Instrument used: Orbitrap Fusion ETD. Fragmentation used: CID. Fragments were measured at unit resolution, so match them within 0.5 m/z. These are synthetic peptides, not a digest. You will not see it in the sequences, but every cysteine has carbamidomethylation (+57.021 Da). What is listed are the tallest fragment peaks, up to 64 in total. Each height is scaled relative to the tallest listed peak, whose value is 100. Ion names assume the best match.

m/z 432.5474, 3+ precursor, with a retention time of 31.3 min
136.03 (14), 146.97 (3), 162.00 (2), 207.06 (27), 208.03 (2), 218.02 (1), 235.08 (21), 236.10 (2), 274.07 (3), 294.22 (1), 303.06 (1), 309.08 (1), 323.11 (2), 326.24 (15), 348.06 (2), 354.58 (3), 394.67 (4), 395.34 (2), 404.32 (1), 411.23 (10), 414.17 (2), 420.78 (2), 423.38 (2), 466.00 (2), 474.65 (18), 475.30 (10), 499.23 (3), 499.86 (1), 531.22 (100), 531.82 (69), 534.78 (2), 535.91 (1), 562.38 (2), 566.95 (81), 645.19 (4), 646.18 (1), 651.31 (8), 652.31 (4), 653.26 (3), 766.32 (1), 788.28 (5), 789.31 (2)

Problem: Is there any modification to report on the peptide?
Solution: Yes, record oxidation on M8.

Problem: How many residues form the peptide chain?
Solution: 10 amino acid residues.

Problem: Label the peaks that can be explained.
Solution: 146.97 -> y1 | 651.31 -> y5 | 326.24 -> y5++ | 788.28 -> y6 | 394.67 -> y6++ | 474.65 -> y7++ | 531.22 -> y8++ | 354.58 -> y8+++ | 566.95 -> y9++ | 235.08 -> b2 | 645.19 -> b5 | 207.06 -> a2 | 136.03 -> Imm-Y | 646.18 -> b5 M+1 | 652.31 -> y5 M+1 | 789.31 -> y6 M+1

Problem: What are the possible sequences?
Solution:
  YAICHPLM(ox)FK 99%

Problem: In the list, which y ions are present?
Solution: y1, y5, y6, y7, y8 and y9.

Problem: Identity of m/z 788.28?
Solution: It is y6 at m/z 788.28: the last 6 residues (HPLMFK), charge 1+.

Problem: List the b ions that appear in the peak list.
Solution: b2 and b5.

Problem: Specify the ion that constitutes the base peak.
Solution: The peak at m/z 531.22 is assigned to y8++, which represents the last 8 residues (ICHPLMFK), charge 2+.